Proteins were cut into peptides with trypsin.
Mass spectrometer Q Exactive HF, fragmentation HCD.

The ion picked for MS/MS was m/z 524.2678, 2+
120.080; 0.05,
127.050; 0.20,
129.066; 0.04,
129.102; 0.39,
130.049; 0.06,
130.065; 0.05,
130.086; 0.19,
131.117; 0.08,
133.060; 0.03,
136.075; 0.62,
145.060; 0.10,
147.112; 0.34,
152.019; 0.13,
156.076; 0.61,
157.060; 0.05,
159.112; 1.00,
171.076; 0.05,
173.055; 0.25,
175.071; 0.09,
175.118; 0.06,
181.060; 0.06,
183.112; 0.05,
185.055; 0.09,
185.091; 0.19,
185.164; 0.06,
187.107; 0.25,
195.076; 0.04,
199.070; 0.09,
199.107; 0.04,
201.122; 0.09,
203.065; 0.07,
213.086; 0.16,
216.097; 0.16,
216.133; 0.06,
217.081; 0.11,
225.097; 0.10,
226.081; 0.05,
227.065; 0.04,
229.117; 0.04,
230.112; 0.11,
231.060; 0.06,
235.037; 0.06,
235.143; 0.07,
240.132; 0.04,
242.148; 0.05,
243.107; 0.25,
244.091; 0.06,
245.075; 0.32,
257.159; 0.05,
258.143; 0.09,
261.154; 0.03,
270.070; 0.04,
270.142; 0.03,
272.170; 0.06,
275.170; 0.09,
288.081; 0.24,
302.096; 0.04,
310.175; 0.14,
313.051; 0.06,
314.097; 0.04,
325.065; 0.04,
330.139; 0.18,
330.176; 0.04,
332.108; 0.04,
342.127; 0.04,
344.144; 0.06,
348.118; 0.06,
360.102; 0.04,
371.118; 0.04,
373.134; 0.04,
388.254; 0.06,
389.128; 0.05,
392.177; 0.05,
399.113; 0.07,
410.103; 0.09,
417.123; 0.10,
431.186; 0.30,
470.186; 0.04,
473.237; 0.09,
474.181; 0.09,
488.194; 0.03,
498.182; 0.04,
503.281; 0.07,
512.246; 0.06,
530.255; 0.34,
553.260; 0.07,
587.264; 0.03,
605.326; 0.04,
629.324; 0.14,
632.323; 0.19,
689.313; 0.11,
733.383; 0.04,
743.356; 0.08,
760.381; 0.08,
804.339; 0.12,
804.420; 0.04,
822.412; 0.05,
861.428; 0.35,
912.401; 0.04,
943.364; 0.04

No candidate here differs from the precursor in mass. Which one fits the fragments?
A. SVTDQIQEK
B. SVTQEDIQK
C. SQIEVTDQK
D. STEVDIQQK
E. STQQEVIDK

Choice B, SVTQEDIQK.

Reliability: 0.99
Identified fragments: 129.102: y1-H2O | 130.086: y1-NH3 | 147.112: y1 | 159.112: a2 | 187.107: b2 | 257.159: y2-H2O | 258.143: y2-NH3 | 270.142: b3-H2O | 275.170: y2 | 373.134: internal QED | 388.254: y3 | 474.181: internal TQED | 503.281: y4 | 632.323: y5 | 743.356: y6-NH3 | 760.381: y6 | 861.428: y7